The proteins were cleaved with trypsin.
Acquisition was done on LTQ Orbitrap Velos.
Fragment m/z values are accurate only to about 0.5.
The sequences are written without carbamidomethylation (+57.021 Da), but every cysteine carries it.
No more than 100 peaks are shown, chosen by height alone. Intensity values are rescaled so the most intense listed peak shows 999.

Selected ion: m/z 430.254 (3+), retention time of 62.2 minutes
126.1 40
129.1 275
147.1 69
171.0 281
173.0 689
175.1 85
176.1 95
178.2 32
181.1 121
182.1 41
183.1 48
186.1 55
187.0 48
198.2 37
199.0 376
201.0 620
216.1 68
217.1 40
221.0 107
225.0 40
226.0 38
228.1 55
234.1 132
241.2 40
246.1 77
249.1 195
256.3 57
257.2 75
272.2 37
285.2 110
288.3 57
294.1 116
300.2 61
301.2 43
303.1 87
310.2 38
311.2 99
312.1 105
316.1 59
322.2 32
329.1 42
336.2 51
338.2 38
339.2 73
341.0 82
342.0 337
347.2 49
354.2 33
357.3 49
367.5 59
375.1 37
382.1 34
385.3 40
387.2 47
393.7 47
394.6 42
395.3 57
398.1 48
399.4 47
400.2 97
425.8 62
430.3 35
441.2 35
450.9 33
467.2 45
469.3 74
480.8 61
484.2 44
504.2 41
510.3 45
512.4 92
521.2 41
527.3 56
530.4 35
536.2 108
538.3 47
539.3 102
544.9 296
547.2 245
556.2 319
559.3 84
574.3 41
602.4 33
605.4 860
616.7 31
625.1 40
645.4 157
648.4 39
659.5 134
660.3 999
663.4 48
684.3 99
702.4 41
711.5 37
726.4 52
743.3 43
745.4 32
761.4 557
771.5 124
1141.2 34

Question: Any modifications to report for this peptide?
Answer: No, none to report.

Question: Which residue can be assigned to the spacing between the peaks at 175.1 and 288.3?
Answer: The gap equals 113.2 and corresponds to leucine or isoleucine (L/I), which has a residue mass of 113.1.

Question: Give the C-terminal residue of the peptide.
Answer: R, arginine.

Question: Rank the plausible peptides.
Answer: SLQQVKPGYIR
Probability correct: 0.99
Competing matches: n/a

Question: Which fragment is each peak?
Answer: 173.0 = a2, 175.1 = y1, 183.1 = b2-H2O, 201.0 = b2, 288.3 = y2, 303.1 = y5(2+), 311.2 = b3-H2O, 312.1 = b3-NH3, 329.1 = b3, 480.8 = y8(2+), 544.9 = y9(2+), 556.2 = b5, 605.4 = y5, 684.3 = b6

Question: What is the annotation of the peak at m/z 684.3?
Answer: Peak m/z 684.3 -> b6: the first 6 residues (SLQQVK), charge 1+.

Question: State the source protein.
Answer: carboxypeptidase Taq (CGC21_37320, A0A3Q8IU74), residues 336 to 346; the same sequence is also encoded elsewhere (other genes: 1).

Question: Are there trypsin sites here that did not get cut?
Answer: It has none.